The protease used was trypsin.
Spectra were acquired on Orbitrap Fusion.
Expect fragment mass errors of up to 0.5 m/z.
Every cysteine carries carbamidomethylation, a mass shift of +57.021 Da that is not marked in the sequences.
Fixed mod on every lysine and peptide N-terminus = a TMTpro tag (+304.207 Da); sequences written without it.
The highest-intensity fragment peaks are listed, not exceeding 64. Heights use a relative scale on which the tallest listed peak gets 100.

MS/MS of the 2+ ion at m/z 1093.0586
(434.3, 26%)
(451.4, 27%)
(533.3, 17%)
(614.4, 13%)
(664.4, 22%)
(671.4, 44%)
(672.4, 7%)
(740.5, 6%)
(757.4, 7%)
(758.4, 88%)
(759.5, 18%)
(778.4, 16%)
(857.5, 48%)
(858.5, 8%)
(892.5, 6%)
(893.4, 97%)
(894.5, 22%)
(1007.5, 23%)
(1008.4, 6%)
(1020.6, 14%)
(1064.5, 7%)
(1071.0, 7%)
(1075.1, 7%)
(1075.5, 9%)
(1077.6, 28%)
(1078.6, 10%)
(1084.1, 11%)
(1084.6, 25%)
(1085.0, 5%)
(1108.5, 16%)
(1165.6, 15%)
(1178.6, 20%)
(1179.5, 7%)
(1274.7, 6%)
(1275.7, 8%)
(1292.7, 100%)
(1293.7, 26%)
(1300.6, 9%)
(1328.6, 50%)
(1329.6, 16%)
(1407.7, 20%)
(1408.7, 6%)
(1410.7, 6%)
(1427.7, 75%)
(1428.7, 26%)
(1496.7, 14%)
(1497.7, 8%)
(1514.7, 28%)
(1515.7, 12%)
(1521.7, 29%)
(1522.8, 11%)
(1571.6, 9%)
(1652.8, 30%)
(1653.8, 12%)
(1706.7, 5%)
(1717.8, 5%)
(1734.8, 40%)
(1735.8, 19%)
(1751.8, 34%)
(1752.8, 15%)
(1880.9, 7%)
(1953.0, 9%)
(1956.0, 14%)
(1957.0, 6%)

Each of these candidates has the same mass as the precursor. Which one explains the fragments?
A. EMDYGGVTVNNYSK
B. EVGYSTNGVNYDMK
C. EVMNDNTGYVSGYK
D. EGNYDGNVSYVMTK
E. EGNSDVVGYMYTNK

C - EVMNDNTGYVSGYK. Counting the matched b and y ions gives 6 for A, 6 for B, 26 for C, 4 for D and 4 for E.

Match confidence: 99%
Fragment matches: 1292.7 is y9 | 893.4 is b5 | 758.4 is y4 | 1427.7 is b10 | 1328.6 is b9 | 857.5 is y5 | 671.4 is y3 | 1734.8 is b13 | 1751.8 is y13 | 1652.8 is y12 | 1521.7 is y11 | 1514.7 is b11 | 1077.6 is y7 | 451.4 is y1 | 434.3 is b1 | 1293.7 is y9 iso1 | 1428.7 is b10 iso1 | 1007.5 is b6 | 664.4 is b3 | 894.5 is b5 iso1 | 1178.6 is y8 | 1407.7 is y10 | 1735.8 is b13 iso1 | 759.5 is y4 iso1 | 533.3 is b2 | 1108.5 is b7 | 1329.6 is b9 iso1 | 778.4 is b4 | 1165.6 is b8 | 1752.8 is y13 iso1 | 1020.6 is y6 | 1496.7 is b11-H2O | 614.4 is y2 | 1653.8 is y12 iso1 | 1515.7 is b11 iso1 | 1522.8 is y11 iso1 | 1084.1 is precursor-H2O(2+) | 1078.6 is y7 iso1 | 1300.6 is a9 | 1571.6 is b12 | 1275.7 is y9-NH3 | 858.5 is y5 iso1 | 672.4 is y3 iso1 | 1179.5 is y8 iso1 | 1410.7 is b10-NH3 | 1408.7 is y10 iso1 | 1008.4 is b6 iso1 | 740.5 is y4-H2O | 1274.7 is y9-H2O | 1717.8 is b13-NH3 | 1706.7 is a13